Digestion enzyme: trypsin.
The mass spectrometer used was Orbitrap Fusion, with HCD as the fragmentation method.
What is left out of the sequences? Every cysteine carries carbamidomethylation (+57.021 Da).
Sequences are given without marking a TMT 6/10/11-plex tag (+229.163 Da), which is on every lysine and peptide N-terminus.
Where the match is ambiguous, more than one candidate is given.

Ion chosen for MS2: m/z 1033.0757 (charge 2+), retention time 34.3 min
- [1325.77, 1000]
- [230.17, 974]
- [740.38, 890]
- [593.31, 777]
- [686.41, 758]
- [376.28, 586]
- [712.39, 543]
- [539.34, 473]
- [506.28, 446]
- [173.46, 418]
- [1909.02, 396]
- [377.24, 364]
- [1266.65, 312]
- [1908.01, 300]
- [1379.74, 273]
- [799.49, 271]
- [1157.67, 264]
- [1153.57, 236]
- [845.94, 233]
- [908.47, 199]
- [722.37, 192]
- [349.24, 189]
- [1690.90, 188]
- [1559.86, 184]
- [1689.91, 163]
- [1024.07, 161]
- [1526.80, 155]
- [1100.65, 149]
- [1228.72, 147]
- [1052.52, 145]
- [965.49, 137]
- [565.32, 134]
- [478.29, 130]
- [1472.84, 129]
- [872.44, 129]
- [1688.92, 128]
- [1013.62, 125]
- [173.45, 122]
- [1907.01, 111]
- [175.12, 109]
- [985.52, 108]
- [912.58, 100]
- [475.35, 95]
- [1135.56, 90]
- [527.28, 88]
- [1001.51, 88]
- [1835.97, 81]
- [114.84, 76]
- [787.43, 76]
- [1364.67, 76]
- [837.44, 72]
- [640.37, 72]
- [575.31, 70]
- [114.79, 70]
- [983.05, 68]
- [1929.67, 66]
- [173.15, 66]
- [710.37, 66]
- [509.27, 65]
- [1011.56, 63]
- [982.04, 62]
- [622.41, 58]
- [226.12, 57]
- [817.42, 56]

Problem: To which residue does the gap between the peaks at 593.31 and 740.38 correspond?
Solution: Gap: 147.07 | Match: phenylalanine (F) | Residue mass: 147.07

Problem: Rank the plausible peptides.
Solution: FESFPAGSTLIFYK - 99%

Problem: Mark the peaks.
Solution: 226.12 (int(PAG)), 230.17 (tag ion), 349.24 (a1), 376.28 (y1), 377.24 (b1), 478.29 (a2), 506.28 (b2), 527.28 (int(PAGSTL)), 539.34 (y2), 565.32 (a3), 575.31 (b3-H2O), 593.31 (b3), 686.41 (y3), 712.39 (a4), 722.37 (b4-H2O), 740.38 (b4), 799.49 (y4), 837.44 (b5), 908.47 (b6), 912.58 (y5), 965.49 (b7), 1013.62 (y6), 1024.07 (precursor-H2O²⁺), 1052.52 (b8), 1100.65 (y7), 1135.56 (b9-H2O), 1153.57 (b9), 1157.67 (y8), 1228.72 (y9), 1266.65 (b10), 1325.77 (y10), 1379.74 (b11), 1472.84 (y11), 1526.80 (b12), 1559.86 (y12), 1688.92 (y13), 1689.91 (y13 13C), 1690.90 (y13 13C2)

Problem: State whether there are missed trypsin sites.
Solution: No, none.

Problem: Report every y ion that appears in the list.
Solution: y1, y2, y3, y4, y5, y6, y7, y8, y9, y10, y11, y12 and y13.